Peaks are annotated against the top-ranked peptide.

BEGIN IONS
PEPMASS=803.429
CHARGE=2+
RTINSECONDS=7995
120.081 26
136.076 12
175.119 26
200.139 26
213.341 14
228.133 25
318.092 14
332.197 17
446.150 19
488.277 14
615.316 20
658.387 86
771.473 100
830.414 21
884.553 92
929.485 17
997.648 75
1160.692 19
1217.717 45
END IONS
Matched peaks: 175.12 -> y1 +R, 488.28 -> y4 +ALE, 658.39 -> y6 +GL, 771.47 -> y7 +L, 884.55 -> y8 +L, 997.65 -> y9 +L, 1160.69 -> y10 +Y, 1217.72 -> y11 +G, 318.09 -> b3 +DSD, 446.15 -> b5 +AG, 136.08 -> imm Y
Peptide call: DSDAGYLLLGLALER [0.99]
Modified residues: none
Monoisotopic mass: 1604.8410 Da
Intensity explained: 75%
Neutral mass: 1604.843 Da
Order taken from the database: D1-D3, G10-L11, A12-E14

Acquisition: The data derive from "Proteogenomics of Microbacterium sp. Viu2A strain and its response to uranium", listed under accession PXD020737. This one is from Microbacterium sp. Sample details: strain: Viu2A. The peptides come from proteins digested with trypsin. Instrument for these spectra: Q Exactive HF.